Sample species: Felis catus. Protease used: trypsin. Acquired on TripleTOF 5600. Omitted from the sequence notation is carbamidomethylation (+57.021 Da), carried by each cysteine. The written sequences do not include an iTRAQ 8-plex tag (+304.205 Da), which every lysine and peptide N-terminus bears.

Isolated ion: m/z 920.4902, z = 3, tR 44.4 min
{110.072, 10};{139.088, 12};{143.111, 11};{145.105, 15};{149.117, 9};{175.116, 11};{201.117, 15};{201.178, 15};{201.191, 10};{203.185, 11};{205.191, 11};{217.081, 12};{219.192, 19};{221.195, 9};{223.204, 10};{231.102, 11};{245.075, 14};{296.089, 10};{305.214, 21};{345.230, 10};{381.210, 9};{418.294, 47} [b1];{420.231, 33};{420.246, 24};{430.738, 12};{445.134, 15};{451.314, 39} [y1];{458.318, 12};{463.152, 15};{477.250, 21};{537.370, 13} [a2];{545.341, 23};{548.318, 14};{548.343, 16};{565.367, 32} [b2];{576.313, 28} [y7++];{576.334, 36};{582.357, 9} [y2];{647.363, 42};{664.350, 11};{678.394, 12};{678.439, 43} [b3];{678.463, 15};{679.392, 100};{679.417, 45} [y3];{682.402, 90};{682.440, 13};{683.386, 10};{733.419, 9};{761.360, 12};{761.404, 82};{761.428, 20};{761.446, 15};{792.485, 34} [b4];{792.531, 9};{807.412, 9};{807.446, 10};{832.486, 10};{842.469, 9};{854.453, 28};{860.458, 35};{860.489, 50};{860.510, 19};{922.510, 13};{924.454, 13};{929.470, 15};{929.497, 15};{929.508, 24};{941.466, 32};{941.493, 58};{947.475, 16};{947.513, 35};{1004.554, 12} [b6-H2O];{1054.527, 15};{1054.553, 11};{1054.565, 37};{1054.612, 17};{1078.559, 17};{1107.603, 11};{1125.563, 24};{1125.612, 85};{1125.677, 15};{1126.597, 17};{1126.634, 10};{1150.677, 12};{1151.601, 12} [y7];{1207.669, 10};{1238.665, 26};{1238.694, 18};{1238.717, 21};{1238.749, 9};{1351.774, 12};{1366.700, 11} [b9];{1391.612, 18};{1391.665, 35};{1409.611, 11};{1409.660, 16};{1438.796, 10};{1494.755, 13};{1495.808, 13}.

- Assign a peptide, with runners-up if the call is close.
  LFLNETQTDEITEEIPMK
Reliability: confident, 99%